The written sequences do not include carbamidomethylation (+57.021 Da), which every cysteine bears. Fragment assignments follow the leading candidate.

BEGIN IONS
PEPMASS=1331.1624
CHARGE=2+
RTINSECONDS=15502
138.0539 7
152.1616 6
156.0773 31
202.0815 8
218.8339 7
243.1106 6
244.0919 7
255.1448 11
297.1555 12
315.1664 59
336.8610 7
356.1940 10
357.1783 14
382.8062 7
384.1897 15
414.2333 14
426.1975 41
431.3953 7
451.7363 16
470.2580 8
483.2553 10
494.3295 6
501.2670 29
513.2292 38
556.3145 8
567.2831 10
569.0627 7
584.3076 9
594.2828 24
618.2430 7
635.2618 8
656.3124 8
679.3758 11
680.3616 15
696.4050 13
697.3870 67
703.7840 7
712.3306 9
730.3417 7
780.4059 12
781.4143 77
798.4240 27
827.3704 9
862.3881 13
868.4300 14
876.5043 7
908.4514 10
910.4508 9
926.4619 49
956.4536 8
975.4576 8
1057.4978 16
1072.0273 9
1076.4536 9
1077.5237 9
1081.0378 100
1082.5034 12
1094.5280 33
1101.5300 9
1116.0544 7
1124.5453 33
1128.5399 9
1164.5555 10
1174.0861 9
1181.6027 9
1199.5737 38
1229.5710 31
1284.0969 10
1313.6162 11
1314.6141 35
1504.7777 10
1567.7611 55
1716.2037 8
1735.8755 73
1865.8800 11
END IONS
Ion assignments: 156.0773: y1 +H; 255.1448: y2 +V; 556.3145: y5 +TTV; 781.4143: y7 +PQ; 910.4508: y8 +E; 1057.4978: y9 +M[+15.9949]; 1128.5399: y10 +A; 1229.5710: y11 +T; 1567.7611: y14 +PLQ; 1735.8755: y16 +PA; 868.4300: y16^2; 1081.0378: y20^2; 1124.5453: y21^2 +S; 1174.0861: y22^2 +V; 202.0815: b2 +NS; 315.1664: b3 +L; 414.2333: b4 +V; 501.2670: b5 +S; 926.4619: b9; 1094.5280: b11 +PA; 1072.0273: y20-18^2; 1116.0544: y21-17^2; 297.1555: b3-18; 483.2553: b5-18; 908.4514: b9-18; 1077.5237: b11-17; 384.1897: SPAQ internal; 426.1975: PAQE internal
Matches: {"NSLVSPAQEPAPLQTAM[+15.9949]EPQTTVVH": "99%"}
Modified residues: oxidation on M17
Error: -0.5 ppm
Protein: Calcium/calmodulin-dependent protein kinase type II subunit gamma (CAMK2G, Q13555)
Location: 348-372
Neutral mass: 2660.310 Da

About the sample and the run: Derived from Homo sapiens. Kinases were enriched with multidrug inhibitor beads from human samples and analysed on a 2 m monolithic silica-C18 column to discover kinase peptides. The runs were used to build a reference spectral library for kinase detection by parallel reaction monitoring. Which fragmentation method? HCD.